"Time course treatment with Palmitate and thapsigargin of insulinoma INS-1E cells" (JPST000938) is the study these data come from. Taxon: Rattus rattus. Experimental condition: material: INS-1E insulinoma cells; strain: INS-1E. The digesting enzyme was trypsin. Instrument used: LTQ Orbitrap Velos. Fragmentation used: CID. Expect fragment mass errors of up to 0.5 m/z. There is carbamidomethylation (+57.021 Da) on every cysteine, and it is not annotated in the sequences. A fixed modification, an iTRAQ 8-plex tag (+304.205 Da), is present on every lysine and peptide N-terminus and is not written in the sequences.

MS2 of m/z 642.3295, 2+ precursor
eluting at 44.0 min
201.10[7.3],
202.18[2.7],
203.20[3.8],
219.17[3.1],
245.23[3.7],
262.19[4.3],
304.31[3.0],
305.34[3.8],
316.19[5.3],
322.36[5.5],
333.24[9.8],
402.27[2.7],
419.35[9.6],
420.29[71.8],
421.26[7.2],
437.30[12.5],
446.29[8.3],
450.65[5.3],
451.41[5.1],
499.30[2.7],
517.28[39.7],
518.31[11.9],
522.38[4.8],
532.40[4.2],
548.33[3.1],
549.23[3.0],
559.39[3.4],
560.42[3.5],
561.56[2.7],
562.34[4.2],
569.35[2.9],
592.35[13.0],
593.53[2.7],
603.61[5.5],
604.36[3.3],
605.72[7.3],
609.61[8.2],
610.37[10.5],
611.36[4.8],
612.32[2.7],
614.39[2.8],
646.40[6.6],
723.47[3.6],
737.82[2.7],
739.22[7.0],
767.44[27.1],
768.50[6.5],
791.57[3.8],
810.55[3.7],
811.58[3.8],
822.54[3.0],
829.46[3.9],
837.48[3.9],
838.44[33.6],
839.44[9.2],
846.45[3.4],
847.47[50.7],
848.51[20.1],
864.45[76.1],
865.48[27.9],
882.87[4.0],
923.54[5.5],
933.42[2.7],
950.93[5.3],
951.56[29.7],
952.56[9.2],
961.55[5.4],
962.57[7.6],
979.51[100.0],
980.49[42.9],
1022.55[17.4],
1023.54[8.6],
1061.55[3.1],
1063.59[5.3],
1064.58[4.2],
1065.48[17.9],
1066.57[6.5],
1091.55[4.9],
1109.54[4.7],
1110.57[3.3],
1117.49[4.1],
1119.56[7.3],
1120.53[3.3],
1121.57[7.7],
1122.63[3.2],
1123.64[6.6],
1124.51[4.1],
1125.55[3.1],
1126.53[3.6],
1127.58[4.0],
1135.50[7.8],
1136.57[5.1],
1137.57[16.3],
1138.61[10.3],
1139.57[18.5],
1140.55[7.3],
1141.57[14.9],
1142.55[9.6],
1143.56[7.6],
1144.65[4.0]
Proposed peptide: DW(+31.99)EAIASR
Posterior probability: 90%
Close rivals: nothing close
Molecular formula: C48[13C]7H86N15[15N]O19 | Precursor mass error: -1.2 ppm | Intensity explained: 49% | Bonds covered: 7 of 7 | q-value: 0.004 | Measured neutral mass: 1282.644 Da
Peak assignments: 262.19 = y2 | 316.19 = y3-NH3 | 333.24 = y3 | 420.29 = b1 | 421.26 = b1 M+1 | 446.29 = y4 | 499.30 = y5-H2O | 517.28 = y5 | 518.31 = y5 M+1 | 610.37 = a2 | 646.40 = y6 | 767.44 = b3 | 768.50 = b3 M+1 | 838.44 = b4 | 839.44 = b4 M+1 | 846.45 = y7-H2O | 847.47 = y7-NH3 | 848.51 = y7-NH3 M+1 | 864.45 = y7 | 865.48 = y7 M+1 | 923.54 = a5 | 933.42 = b5-H2O | 951.56 = b5 | 952.56 = b5 M+1 | 1022.55 = b6 | 1023.54 = b6 M+1 | 1091.55 = b7-H2O | 1109.54 = b7 | 1110.57 = b7 M+1